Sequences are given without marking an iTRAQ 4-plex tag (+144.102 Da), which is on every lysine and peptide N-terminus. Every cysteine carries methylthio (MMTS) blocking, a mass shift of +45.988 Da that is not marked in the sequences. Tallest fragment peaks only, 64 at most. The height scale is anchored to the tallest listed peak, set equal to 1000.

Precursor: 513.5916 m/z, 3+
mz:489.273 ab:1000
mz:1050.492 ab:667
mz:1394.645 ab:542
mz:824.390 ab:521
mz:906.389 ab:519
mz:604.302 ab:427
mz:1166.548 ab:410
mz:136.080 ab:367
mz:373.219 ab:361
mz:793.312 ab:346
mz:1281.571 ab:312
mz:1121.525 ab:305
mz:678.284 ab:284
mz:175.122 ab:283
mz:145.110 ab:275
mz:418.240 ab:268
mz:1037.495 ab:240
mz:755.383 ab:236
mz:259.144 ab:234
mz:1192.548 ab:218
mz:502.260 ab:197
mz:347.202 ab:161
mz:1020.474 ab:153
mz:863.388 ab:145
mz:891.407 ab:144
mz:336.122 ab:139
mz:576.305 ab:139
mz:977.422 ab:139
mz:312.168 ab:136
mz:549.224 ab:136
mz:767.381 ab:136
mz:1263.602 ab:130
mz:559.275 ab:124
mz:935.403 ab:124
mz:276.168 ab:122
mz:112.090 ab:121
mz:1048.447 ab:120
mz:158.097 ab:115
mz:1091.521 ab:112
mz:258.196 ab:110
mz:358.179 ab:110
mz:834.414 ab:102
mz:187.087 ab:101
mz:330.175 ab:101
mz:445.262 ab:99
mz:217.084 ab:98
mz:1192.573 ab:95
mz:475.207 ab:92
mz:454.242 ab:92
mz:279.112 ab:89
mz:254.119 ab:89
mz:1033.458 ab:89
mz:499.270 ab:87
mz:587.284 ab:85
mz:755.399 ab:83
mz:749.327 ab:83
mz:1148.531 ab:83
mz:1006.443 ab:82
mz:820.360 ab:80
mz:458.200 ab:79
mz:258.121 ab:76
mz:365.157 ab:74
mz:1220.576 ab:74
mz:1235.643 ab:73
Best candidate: IDEGRGYDAAATR
Match probability: 0.99
Alternative assignments: nothing close
Mods: only the fixed ones
Formula: C61[13C]3H103N20[15N]O23
Calculated mass: 1537.7607 Da
Cleavages seen: 12 of 12
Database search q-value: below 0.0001
Order not fixed by the main ion series: none
Assignments: {"whole tag": 145.110, "y(1)": 175.122, "b(1)": 258.196, "y(2)-NH3": 259.144, "y(2)": 276.168, "y(3)-NH3": 330.175, "y(3)": 347.202, "b(2)": 373.219, "y(4)": 418.240, "DEGR internal": 458.200, "y(5)": 489.273, "b(3)": 502.260, "b(4)": 559.275, "y(6)-NH3": 587.284, "y(6)": 604.302, "b(6)-NH3": 755.383, "y(7)": 767.381, "y(8)": 824.390, "y(10)-NH3": 1020.474, "b(8)-NH3": 1033.458, "y(10)": 1037.495, "b(8)": 1050.492, "b(9)": 1121.525, "y(11)-H2O": 1148.531, "y(11)": 1166.548, "b(10)": 1192.573, "b(11)": 1263.602, "y(12)": 1281.571}

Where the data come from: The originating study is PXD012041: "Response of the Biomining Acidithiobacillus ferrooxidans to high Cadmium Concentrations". Biological source: Acidithiobacillus ferrooxidans ATCC 53993. The study asks how the biomining acidophile Acidithiobacillus ferrooxidans ATCC 53993 copes with high cadmium concentrations. Cells grown without cadmium, cells adapted to 100 mM CdSO4 and cells given a 60 min shock in 75 mM CdSO4 were compared by iTRAQ 4-plex quantitative proteomics. The three labelled samples were pooled into one mix, which was injected three times as technical replicates. Conditions of this sample: strain: ATCC 53993; material: cells; itraq mix: control (114), adapted to 100 mM CdSO4 (115), 60 min shock in 75 mM CdSO4 (116). The peptides come from proteins digested with trypsin. The instrument was TripleTOF 5600.